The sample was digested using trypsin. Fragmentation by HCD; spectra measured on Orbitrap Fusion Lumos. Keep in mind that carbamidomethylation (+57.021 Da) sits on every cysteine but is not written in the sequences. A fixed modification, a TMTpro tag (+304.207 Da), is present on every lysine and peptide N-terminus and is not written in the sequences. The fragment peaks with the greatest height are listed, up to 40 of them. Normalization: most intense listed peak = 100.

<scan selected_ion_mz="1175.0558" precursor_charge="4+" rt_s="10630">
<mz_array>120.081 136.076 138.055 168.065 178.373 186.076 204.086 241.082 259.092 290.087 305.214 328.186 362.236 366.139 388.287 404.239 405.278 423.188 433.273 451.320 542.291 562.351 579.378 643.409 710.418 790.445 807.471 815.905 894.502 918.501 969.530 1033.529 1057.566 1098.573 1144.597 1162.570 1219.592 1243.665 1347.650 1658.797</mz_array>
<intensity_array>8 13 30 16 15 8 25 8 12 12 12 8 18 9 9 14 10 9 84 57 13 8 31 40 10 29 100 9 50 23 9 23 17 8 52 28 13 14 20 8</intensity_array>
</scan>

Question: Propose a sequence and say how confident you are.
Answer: GAPLM(ox)QDEGQES(ph)LEEELDVLVLDDEGNQVSYSPMQK (0.99)

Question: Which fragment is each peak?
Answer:
Y immonium	136.08
internal EE-H2O	241.08
internal EE	259.09
whole tag	305.21
internal LDV	328.19
b1	362.24
y4++	404.24
a2	405.28
b2	433.27
y1	451.32
y2-NH3	562.35
y2	579.38
b4	643.41
y3	710.42
b5	790.45
y4	807.47
y5	894.50
b6	918.50
b7-CH4SO	969.53
b7	1033.53
y6	1057.57
b8-CH4SO	1098.57
y7	1144.60
b8	1162.57
b9	1219.59
y8	1243.67
b10	1347.65
b13-H3PO4	1658.80

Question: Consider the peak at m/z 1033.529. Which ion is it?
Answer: The peak at m/z 1033.529 comes from b7, that is, the first 7 residues (GAPLMQD), charge 1+.

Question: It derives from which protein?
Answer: Catenin delta 1 (Ctnnd1, E9Q8Z8), residues 931 to 966.